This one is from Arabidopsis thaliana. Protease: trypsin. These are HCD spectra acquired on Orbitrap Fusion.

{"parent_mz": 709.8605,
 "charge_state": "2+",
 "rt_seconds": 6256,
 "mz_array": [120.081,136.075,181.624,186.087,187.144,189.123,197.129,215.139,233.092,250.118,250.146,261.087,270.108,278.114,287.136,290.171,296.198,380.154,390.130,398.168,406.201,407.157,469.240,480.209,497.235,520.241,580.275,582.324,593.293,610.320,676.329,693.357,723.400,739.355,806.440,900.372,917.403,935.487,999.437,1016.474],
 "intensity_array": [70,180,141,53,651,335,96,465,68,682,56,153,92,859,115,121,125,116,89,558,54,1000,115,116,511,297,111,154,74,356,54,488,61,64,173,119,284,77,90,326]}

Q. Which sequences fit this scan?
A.
1. NYELPDGQVITIG (99%)

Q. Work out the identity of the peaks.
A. {"407.157": "b(3)", "278.114": "b(2)", "250.118": "a(2)", "187.144": "int(IT-28)", "398.168": "int(PDGQ)", "497.235": "int(PDGQV)", "215.139": "int(IT)", "610.320": "int(PDGQVI)", "189.123": "y(2)", "1016.474": "b(9)", "520.241": "b(4)", "917.403": "b(8)", "136.075": "immonium Y", "261.087": "b(2)-17", "290.171": "y(3)", "900.372": "b(8)-17", "197.129": "int(IT-18)", "270.108": "int(PDG)", "999.437": "b(9)-17", "390.130": "b(3)-17", "186.087": "int(GQ)"}

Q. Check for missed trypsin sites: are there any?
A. Missed sites: 0.

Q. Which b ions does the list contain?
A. b2, b3, b4, b8 and b9.

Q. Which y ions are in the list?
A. y2 and y3.